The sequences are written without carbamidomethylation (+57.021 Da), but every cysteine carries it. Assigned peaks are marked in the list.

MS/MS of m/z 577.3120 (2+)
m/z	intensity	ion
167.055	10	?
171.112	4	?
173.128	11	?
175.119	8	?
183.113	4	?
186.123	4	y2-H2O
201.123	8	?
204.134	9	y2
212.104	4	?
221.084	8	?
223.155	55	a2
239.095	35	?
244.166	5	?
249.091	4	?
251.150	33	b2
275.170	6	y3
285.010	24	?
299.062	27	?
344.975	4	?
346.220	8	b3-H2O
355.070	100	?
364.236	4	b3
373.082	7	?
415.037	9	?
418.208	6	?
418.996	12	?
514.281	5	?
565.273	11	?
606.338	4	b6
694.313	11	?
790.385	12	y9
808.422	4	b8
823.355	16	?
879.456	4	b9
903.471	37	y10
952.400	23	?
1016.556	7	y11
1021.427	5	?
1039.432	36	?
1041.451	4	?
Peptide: HIIGNAMAAAGK (prob. 99%)
Calculated mass: 1152.6074 Da | Bonds covered: 7 of 11 | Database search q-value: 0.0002 | Protein's organism: Aquifex aeolicus | Observed mass: 1152.609 Da | Order not shown by the fragments: G4-A6, M7-A8, G11-K12

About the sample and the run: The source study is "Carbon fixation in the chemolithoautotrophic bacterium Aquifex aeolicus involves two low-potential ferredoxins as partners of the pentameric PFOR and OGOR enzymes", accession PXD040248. Taxon: Aquifex aeolicus. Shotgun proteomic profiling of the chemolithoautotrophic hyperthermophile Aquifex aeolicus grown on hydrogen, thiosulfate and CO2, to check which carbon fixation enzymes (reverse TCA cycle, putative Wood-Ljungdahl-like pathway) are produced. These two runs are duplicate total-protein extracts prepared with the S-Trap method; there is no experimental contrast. The sample: strain: VF5; material: cells; medium: SME mineral medium with thiosulfate under H2/CO2; time: late exponential phase; extract: total protein extract (5% SDS), S-Trap digestion. Enzyme: trypsin. Fragmentation by HCD; spectra measured on Q Exactive.